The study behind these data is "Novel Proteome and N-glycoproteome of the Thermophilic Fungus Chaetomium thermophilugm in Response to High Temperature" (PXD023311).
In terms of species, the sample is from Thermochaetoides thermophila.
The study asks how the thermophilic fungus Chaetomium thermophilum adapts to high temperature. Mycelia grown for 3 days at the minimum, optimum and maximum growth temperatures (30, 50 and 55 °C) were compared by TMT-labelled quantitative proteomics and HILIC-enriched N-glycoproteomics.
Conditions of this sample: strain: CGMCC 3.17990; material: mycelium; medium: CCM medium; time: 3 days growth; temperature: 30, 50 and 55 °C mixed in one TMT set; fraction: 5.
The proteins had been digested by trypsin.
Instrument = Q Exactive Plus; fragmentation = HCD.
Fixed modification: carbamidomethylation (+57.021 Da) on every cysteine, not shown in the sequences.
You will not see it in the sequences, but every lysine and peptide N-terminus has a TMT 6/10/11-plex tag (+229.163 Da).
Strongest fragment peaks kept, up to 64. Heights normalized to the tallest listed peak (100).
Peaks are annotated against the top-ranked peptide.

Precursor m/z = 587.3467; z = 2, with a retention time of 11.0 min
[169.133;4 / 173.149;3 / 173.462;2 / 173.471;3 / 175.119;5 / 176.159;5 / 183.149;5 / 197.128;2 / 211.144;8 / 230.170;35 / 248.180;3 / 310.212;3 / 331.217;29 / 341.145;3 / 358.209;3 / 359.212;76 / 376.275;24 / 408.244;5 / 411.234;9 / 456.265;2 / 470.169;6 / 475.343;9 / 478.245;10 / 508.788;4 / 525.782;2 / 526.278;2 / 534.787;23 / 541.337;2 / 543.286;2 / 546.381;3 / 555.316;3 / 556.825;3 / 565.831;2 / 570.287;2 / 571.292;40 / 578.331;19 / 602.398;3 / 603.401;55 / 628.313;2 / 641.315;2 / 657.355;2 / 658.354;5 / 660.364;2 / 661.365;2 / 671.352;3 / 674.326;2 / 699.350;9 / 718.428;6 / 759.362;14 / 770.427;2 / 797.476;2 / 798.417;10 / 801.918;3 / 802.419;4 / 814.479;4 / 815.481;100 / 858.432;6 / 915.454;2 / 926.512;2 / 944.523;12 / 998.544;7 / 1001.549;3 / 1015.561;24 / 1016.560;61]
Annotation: 815.481 = y6+; 359.212 = b1+; 603.401 = y4+; 571.292 = b3+; 230.170 = tag ion; 331.217 = a1+; 376.275 = y1+; 798.417 = b6+; 699.350 = b5+; 475.343 = y2+; 718.428 = y5+; 408.244 = y6++; 546.381 = y3+; 671.352 = a5+; 341.145 = internal-PDGA; 628.313 = b4+; 456.265 = b2+; 797.476 = y6-H2O+; 770.427 = a6+
First choice: EPDGAVK (confidence 99%)
PTMs: only the fixed ones; Formula: C46[13C]8H90N10[15N]2O16; Matched intensity: 59%; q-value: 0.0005; Protein match: T-complex protein 1 subunit theta-like protein (CTHT_0026160, G0S6B5); Organism: Chaetomium thermophilum